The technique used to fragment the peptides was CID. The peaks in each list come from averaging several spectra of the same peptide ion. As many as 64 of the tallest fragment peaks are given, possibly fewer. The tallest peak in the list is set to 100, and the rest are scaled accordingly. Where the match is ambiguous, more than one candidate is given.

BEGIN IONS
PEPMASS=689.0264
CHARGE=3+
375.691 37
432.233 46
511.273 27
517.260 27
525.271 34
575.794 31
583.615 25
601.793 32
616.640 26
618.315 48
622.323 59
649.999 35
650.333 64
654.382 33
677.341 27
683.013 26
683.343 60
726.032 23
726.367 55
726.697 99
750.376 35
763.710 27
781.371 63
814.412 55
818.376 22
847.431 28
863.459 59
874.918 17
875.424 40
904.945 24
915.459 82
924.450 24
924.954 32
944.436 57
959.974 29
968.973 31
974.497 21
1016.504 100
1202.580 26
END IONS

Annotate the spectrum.
654.382 y6 | 814.412 y7 | 915.459 y8 | 1016.504 y9 | 1202.580 y10 | 601.793 y10++ | 847.431 y14++ | 904.945 y15++ | 968.973 y16++ | 622.323 b5 | 750.376 b6 | 375.691 b6++ | 863.459 b7 | 432.233 b7++ | 525.271 b8++ | 575.794 b9++ | 818.376 b13++ | 874.918 b14++ | 924.450 b15++ | 959.974 b16++ | 683.013 parent-H2O+++ | 683.343 parent-NH3+++ | 924.954 b15++ M+1

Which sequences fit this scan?
  KQDLHQLWTTC[Carbamidomethyl]SHLVAK (secure, 99%)

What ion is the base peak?
The identity of the m/z 1016.504 peak is y9: the last 9 residues (TTCSHLVAK), charge 1+.

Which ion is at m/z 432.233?
The peak at m/z 432.233 belongs to b7++, i.e. the first 7 residues (KQDLHQL), charge 2+.